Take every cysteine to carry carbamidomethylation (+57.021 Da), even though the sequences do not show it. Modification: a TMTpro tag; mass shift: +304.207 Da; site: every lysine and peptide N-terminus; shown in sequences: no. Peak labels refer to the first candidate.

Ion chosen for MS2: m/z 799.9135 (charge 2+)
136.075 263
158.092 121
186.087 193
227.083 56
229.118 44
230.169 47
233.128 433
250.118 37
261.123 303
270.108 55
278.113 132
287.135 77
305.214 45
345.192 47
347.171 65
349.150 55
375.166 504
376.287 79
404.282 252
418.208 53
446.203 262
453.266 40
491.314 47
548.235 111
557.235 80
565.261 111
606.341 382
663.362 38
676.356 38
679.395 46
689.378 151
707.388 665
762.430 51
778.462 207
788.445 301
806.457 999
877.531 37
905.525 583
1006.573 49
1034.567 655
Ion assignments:
  565.26 y5
  404.28 b1
  491.31 b2
  606.34 b3
  707.39 b4
  806.46 b5
  905.53 b6
  1034.57 b7
  287.14 y3-H2O
  548.24 y5-NH3
  689.38 b4-H2O
  788.45 b5-H2O
  376.29 a1
  679.40 a4
  778.46 a5
  877.53 a6
  1006.57 a7
  158.09 internal NA-CO
  186.09 internal NA
  229.12 internal VE
  233.13 internal PY-CO
  250.12 internal YN-CO
  261.12 internal PY
  278.11 internal YN
  349.15 internal YNA
  375.17 internal PYN
  446.20 internal PYNA
  136.08 imm(Y)
  305.21 intact tag
ID: VSDTVVEPYNAT
Match confidence: 99%
Other contenders: n/a
Calculated monoisotopic mass: 1597.8160 Da; Precursor mass error: -2.2 ppm; Explained intensity: 93%; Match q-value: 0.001; Measured neutral mass: 1597.812 Da; Residues whose order the peaks leave open: P8-T12

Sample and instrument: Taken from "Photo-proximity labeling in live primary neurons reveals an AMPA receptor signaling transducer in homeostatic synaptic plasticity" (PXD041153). The origin of the sample is Rattus norvegicus. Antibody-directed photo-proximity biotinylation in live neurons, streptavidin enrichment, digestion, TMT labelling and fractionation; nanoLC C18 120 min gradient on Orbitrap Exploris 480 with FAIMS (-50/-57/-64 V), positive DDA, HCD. The sample: material: primary neurons. The digestion used trypsin. Analysis was carried out on Orbitrap Exploris 480. These are deconvoluted peaks, so an ion of higher charge, the precursor included, can appear at its 1+ m/z.